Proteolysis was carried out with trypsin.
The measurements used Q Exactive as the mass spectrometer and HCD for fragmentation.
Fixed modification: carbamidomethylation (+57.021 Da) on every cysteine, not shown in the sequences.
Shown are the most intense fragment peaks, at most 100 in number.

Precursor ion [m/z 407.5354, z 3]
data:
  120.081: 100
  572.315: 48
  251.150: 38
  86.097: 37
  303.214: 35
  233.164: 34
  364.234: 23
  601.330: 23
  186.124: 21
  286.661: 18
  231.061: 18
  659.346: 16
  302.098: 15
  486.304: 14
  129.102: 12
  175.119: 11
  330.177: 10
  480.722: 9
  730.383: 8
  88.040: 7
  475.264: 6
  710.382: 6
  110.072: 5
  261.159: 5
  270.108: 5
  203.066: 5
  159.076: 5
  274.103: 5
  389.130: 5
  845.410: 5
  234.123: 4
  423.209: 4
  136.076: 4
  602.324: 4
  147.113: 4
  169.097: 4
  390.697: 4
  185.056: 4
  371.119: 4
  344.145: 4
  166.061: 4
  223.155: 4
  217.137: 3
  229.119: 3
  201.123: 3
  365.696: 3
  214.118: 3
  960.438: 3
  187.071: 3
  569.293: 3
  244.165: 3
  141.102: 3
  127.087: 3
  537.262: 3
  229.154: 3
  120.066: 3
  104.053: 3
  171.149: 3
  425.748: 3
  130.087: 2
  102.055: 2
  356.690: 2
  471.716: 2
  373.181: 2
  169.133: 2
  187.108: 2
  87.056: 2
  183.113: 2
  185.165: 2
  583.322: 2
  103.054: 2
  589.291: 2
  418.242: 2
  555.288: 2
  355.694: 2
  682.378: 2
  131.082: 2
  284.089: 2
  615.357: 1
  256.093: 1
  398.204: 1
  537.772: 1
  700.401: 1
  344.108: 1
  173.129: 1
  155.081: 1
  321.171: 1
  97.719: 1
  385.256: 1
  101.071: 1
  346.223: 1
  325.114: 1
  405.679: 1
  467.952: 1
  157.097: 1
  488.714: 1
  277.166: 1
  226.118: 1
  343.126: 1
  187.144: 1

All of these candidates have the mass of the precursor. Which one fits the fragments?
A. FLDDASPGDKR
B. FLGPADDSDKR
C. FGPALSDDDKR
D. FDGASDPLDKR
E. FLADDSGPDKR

A - FLDDASPGDKR. The b and y ions that match come to 16 for A, 7 for B, 5 for C, 4 for D and 11 for E.

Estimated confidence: 99%
Peak identities:
86.097	Imm-L/I
88.040	Imm-D
120.081	Imm-F
127.087	internal-PG-CO
131.082	internal-AS-CO
155.081	internal-PG
159.076	internal-AS
175.119	y1+
187.071	internal-DA
201.123	internal-LD-CO
203.066	internal-DD-CO
229.119	internal-LD
231.061	internal-DD
233.164	a2+
256.093	internal-DAS-H2O
261.159	b2+
270.108	internal-PGD
274.103	internal-DAS
286.661	y5++
302.098	internal-DDA
303.214	y2+
321.171	y6-H2O++
330.177	y6++
344.145	internal-LDD
356.690	y7-H2O++
365.696	y7++
389.130	internal-DDAS
398.204	internal-PGDK
418.242	y3+
423.209	y8++
471.716	y9-H2O++
475.264	y4+
480.722	y9++
537.262	y10++
555.288	y5-NH3+
572.315	y5+
659.346	y6+
730.383	y7+
845.410	y8+
960.438	y9+